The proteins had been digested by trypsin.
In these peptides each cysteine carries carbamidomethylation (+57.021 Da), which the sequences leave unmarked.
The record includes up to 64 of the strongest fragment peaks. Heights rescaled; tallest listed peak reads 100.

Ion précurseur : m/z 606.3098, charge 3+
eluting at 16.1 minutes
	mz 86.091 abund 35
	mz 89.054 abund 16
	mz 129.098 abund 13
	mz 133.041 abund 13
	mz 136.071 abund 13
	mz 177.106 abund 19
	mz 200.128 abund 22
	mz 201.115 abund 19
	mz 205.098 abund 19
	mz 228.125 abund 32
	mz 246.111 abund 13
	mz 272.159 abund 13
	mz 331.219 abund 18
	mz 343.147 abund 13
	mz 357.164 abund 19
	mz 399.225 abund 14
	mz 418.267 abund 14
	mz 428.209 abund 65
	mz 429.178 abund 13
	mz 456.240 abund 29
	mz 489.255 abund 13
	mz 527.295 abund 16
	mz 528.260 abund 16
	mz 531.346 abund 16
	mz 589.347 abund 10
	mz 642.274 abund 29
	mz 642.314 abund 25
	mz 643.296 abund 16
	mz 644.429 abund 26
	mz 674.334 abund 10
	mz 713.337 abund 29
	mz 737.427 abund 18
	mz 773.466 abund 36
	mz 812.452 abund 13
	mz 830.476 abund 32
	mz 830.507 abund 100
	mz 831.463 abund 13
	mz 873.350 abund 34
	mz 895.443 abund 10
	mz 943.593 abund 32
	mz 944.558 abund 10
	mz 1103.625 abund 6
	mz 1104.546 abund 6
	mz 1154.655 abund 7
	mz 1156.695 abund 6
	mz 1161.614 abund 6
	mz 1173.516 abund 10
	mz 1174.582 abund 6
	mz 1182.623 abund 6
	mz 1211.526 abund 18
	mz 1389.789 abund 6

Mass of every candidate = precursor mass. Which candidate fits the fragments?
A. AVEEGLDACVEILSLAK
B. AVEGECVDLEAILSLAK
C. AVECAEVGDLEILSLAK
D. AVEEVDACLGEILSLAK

AVEEVDACLGEILSLAK, option D.

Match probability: 99%
Assigned peaks: 830.507 (y_8) | 773.466 (y_7) | 943.593 (y_9) | 644.429 (y_6) | 528.260 (b_5) | 531.346 (y_5) | 643.296 (b_6) | 418.267 (y_4) | 272.159 (a_3) | 1173.516 (b_11) | 1103.625 (y_10)